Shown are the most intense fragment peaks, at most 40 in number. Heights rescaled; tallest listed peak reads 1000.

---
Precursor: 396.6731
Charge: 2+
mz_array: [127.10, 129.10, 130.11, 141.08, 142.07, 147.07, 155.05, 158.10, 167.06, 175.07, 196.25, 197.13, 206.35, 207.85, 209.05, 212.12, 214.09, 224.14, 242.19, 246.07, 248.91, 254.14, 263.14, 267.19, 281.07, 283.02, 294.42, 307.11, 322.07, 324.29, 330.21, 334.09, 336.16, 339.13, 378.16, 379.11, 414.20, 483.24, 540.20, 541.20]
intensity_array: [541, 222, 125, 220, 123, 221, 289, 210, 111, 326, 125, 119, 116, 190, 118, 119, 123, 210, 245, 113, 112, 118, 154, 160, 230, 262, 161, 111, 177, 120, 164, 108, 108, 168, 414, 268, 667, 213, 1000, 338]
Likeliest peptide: GPGS[+79.9663]PAAR
Chance of being right: 99%
Formula: C29H50N11O13P | Theoretical neutral mass: 791.3327 Da | Explained intensity: 50% | Bonds covered: 5 of 7 | Organism: Mus musculus | Measured neutral mass: 791.332 Da
Annotated peaks:
175.07: y1
246.07: y2
414.20: y4
155.05: b2
212.12: b3
158.10: y1-NH3
483.24: y5-H3PO4
540.20: y6-H3PO4
281.07: b4-H3PO4
378.16: b5-H3PO4
127.10: a2
541.20: y6-H3PO4 13C

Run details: The sample was taken from Mus musculus. Recorded for this sample: material: endothelial cells; extract: phosphopeptide enrichment, Fe-NTA. Run on Orbitrap Fusion Lumos. Fragment m/z values are accurate only to about 0.5.